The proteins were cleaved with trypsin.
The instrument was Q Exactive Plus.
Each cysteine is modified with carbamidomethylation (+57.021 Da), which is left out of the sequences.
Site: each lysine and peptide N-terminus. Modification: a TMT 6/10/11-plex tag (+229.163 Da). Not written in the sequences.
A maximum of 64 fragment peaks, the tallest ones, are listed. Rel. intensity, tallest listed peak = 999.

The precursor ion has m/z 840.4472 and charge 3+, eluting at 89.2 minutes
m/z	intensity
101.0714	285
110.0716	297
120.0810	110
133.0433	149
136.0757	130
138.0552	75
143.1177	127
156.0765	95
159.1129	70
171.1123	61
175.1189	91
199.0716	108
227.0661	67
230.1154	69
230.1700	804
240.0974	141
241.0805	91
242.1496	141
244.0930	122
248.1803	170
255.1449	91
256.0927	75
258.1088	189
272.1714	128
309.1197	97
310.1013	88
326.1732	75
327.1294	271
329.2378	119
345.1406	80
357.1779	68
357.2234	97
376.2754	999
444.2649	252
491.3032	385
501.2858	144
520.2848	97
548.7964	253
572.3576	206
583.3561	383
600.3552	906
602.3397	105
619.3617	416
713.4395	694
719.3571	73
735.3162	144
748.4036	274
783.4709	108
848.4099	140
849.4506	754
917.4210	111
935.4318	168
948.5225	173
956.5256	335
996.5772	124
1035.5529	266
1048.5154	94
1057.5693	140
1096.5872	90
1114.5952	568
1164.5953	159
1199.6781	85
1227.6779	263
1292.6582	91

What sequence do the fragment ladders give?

From precursor m/z 840.4472 and charge 3+, the neutral mass comes to 2518.320 Da.

y-ion series, C-terminus onward, starting at 19.018 (water plus a proton):
y1 376.2754: +357.2576 = K(+229.16)
y2 491.3032: +115.0278 = D
y3 619.3617: +128.0585 = Q
y4 748.4036: +129.0419 = E
y5 849.4506: +101.0470 = T
y6 948.5225: +99.0719 = V
y7 1035.5529: +87.0304 = S
y8 1164.5953: +129.0424 = E
y9 1292.6582: +128.0629 = Q
The whole peptide (MH+) lies 1226.67 above the last y ion, matching a gap, not read here

b series, read from the N-terminus, beginning at a proton (1.007):
b1 329.2378: +328.2305 = V with the terminal +229.16
b2 444.2649: +115.0271 = D
b3 501.2858: +57.0209 = G
b4 600.3552: +99.0694 = V
b5 713.4395: +113.0843 = L/I
b7 956.5256: +243.0861 = a gap that fits D + Q, or E + N, or G + W (order open)
b8 1057.5693: +101.0437 = T
b9 1114.5952: +57.0259 = G
b10 1227.6779: +113.0827 = L/I

The steps fix VDGVL{243.0861}TGLQESVTEQDK, where a mass stands for residues that they leave open. L = Leu or Ile.

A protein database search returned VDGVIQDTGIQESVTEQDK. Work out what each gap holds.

QD accounts for the 243.0861 gap (calc. 243.086).
The peptide's calculated mass is 2518.317 Da.

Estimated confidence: 99%
Ion assignments: 101.0714 (imm(Q)); 143.1177 (int. GI-28); 171.1123 (int. GI); 230.1154 (int. QE-28); 230.1700 (cleaved tag); 240.0974 (int. QE-18); 242.1496 (int. IQ); 244.0930 (int. QD); 258.1088 (int. QE); 327.1294 (int. QDT-18); 329.2378 (b1); 345.1406 (int. QDT); 357.1779 (int. IQD); 376.2754 (y1); 444.2649 (b2); 491.3032 (y2); 501.2858 (b3); 572.3576 (a4); 600.3552 (b4); 602.3397 (y3-17); 619.3617 (y3); 713.4395 (b5); 748.4036 (y4); 849.4506 (y5); 948.5225 (y6); 956.5256 (b7); 1035.5529 (y7); 1057.5693 (b8); 1096.5872 (b9-18); 1114.5952 (b9); 1164.5953 (y8); 1199.6781 (a10); 1227.6779 (b10); 1292.6582 (y9)